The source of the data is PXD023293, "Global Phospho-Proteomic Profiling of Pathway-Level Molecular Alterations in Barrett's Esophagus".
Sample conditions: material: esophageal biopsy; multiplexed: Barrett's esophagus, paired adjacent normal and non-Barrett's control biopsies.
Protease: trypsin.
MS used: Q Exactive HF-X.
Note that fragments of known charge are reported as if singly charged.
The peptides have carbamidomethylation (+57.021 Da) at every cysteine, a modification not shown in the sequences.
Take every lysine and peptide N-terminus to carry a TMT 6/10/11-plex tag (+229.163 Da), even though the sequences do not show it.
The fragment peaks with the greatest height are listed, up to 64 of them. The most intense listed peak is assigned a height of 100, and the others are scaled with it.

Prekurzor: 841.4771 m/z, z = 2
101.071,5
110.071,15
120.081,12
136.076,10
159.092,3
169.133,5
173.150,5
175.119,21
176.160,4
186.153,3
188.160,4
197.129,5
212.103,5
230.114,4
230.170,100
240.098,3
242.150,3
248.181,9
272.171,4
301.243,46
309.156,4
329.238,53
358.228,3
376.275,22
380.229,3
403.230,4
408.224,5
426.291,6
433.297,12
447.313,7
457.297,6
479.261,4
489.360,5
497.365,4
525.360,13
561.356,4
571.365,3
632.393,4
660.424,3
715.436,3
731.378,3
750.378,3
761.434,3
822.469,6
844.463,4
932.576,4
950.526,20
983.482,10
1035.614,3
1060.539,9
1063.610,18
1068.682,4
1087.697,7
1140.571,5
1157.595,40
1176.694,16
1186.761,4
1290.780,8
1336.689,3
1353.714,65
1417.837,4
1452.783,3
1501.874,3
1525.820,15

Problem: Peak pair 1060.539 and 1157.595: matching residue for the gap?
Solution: A difference of 97.056 is observed; it matches proline (P), residue mass 97.053.

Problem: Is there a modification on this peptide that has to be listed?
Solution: No.

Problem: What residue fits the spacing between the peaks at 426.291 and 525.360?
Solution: It works out to 99.069, which fits valine (V) (residue mass 99.068).

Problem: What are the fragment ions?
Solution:
y1: 175.119
y3: 403.230
y6: 750.378
y9: 1060.539
y10: 1157.595
y12: 1353.714
b1: 329.238
b2: 426.291
b3: 525.360
b7: 932.576
y10-NH3: 1140.571
y12-NH3: 1336.689
a1: 301.243
a3: 497.365
internal PV-CO: 169.133
internal PV: 197.129
internal PN: 212.103
internal PPN: 309.156
internal VPPN: 408.224
internal PPNVA: 479.261
imm. F: 120.081
tag ion: 230.170

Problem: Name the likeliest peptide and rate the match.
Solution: VPVPPNVAFELDR
Certainty: confident, 99%

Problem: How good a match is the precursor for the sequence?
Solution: The expected m/z is 841.4774, making the error -0.3 ppm.

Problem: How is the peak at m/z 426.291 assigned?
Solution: m/z 426.291 = b2; the first 2 residues (VP), charge 1+.